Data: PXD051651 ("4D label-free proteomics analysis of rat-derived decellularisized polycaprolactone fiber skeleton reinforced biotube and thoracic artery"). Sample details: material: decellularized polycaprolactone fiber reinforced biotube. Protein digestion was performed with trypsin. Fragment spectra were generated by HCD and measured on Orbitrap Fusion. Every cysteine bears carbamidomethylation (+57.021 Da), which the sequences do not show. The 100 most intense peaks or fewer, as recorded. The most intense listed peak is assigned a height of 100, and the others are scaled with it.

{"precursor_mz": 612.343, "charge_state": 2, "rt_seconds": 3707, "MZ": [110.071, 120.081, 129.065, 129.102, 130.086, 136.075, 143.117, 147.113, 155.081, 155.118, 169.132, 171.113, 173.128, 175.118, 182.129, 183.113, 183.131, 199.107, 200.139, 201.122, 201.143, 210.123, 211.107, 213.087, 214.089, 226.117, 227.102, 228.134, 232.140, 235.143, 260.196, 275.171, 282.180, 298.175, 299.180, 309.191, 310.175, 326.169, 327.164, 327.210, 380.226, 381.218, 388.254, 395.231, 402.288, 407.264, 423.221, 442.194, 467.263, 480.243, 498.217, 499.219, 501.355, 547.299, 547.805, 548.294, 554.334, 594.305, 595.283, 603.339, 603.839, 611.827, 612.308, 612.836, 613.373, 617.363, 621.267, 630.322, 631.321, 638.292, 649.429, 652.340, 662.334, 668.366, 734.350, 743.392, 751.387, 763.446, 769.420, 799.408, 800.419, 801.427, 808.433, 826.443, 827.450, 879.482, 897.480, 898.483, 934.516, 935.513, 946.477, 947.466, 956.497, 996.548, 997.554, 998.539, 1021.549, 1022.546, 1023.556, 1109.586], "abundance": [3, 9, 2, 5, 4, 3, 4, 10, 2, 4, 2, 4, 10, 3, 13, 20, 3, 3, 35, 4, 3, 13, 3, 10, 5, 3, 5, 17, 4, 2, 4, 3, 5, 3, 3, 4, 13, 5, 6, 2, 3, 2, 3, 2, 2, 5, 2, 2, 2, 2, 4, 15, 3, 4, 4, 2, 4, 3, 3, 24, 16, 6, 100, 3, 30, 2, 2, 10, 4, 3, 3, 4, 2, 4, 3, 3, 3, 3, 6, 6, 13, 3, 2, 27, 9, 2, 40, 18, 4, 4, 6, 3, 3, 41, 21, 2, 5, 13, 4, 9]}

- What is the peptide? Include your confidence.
  * QVVAGTNFFIK (0.99)

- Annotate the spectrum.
  - 120.081: imm F
- 129.065: int. AG
- 129.102: y1-H2O
- 130.086: y1-NH3
- 143.117: int. VA-CO
- 147.113: y1
- 171.113: int. VA
- 200.139: a2
- 201.143: a2 iso1
- 210.123: b2-H2O
- 211.107: b2-NH3
- 228.134: b2
- 260.196: y2
- 309.191: b3-H2O
- 310.175: b3-NH3
- 380.226: b4-H2O
- 407.264: y3
- 554.334: y4
- 603.339: precursor-H2O²⁺
- 603.839: precursor-H2O²⁺ iso1
- 652.340: b7-H2O
- 769.420: y6
- 799.408: b8-H2O
- 808.433: y7-H2O
- 826.443: y7
- 827.450: y7 iso1
- 897.480: y8
- 898.483: y8 iso1
- 946.477: b9-H2O
- 947.466: b9-NH3
- 996.548: y9
- 997.554: y9 iso1

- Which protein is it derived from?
  Cystatin-B (Cstb, P01041), residues 46 to 56.

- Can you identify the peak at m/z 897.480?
  At m/z 897.480: y8, corresponding to the last 8 residues (AGTNFFIK), charge 1+.